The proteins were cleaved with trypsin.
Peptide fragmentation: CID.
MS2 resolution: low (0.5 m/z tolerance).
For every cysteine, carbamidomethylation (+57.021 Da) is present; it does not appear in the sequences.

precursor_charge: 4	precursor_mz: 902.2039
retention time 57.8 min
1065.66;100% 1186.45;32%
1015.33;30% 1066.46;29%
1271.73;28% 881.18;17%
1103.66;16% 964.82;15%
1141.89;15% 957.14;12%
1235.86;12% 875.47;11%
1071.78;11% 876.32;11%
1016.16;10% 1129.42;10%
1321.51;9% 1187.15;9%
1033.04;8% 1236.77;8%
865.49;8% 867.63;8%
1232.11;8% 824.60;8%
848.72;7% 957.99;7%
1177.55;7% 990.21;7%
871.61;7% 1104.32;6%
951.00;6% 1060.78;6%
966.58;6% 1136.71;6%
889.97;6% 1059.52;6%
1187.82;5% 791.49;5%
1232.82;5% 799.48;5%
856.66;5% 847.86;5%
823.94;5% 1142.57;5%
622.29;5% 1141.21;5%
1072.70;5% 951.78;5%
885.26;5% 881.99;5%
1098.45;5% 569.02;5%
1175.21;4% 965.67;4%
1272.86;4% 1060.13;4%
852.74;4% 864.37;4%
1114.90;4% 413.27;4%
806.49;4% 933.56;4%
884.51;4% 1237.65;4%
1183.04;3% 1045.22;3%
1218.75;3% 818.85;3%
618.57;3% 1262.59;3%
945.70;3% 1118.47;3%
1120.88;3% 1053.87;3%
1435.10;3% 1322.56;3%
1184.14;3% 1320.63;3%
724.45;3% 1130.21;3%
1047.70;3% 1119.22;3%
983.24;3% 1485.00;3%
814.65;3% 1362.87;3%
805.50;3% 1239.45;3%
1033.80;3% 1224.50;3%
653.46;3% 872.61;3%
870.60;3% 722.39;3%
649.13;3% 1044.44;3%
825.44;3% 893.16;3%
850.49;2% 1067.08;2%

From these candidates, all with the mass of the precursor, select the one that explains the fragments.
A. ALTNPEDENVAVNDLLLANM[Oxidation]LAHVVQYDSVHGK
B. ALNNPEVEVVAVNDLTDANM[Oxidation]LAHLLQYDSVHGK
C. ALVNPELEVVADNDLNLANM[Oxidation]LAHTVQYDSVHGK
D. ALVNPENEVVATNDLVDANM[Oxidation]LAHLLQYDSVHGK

B, which is ALNNPEVEVVAVNDLTDANM[Oxidation]LAHLLQYDSVHGK. Matched b and y fragment ions: 8 for A, 28 for B, 13 for C and 20 for D.

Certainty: 98%
Ion assignments: 413.27 [b4], 805.50 [y7], 867.63 [b8], 881.18 [y24^3+], 933.56 [y8], 957.14 [y26^3+], 964.82 [y17^2+], 966.58 [b9], 1015.33 [y18^2+], 1033.04 [y28^3+], 1065.66 [b10], 1071.78 [y19^2+], 1103.66 [y30^3+], 1129.42 [y20^2+], 1136.71 [b11], 1186.45 [y21^2+], 1235.86 [b12 or y22^2+]